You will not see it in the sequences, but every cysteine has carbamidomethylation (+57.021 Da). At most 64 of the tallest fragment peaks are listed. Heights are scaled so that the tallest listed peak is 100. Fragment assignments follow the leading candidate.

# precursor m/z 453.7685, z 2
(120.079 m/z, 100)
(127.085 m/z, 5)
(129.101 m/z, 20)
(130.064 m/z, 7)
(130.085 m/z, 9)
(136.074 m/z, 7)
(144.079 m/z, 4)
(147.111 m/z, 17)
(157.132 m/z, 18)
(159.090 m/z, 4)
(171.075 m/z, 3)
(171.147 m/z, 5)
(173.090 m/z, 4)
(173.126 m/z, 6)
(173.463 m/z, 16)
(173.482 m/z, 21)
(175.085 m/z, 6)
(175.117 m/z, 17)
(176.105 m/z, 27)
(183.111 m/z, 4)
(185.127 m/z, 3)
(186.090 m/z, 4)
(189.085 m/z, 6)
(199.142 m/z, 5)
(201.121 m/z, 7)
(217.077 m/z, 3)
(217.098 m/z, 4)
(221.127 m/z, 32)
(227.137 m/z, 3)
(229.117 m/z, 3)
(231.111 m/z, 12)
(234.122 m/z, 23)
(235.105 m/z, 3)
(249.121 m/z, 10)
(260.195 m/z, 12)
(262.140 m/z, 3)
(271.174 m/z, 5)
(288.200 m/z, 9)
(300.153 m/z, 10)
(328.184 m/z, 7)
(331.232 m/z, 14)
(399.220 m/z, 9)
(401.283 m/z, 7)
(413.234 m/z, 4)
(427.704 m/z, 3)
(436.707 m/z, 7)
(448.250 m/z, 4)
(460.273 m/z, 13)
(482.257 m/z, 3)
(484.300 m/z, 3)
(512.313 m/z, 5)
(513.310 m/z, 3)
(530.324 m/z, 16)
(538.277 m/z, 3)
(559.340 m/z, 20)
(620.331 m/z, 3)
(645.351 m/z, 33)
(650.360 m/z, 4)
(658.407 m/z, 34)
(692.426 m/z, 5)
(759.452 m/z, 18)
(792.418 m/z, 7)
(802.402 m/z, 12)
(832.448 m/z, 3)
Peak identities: 120.079 = imm F, 129.101 = y1-H2O, 130.085 = y1-NH3, 147.111 = y1, 157.132 = internal-AL-CO, 171.147 = internal-VV-CO, 173.126 = internal-TV-CO, 183.111 = internal-TV-H2O, 185.127 = internal-AL, 199.142 = internal-VV, 201.121 = internal-TV, 221.127 = a2, 229.117 = internal-VE, 231.111 = b2-H2O, 249.121 = b2, 260.195 = y2, 300.153 = internal-VEA, 328.184 = internal-VVE, 331.232 = y3, 399.220 = internal-VVEA, 413.234 = internal-VEAL, 460.273 = y4, 559.340 = y5, 658.407 = y6, 759.452 = y7
Best match: FTVVEALK
Confidence: 99%
Modifications: none; Molecular formula: C43H71N9O12; Monoisotopic mass: 905.5222 Da; Precursor error: +0.3 ppm; Bond coverage: 7 of 7; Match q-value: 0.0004; Precursor neutral mass: 905.522 Da; Residues whose order the peaks leave open: none
Probable second peptide in the scan: NFDEILR, charge 2, m/z 453.74; its peaks: 175.117 = y1, 288.200 = y2, 401.283 = y3, 530.324 = y4, 645.351 = y5, 792.418 = y6

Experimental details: The sample was obtained from Labeo rohita. Conditions of this sample: material: intestine tissue; treatment: vehicle (PBS injection); time: 48 hours post infection. Peptides were generated by digestion with trypsin. The instrument was Orbitrap Fusion, and the fragmentation method was HCD.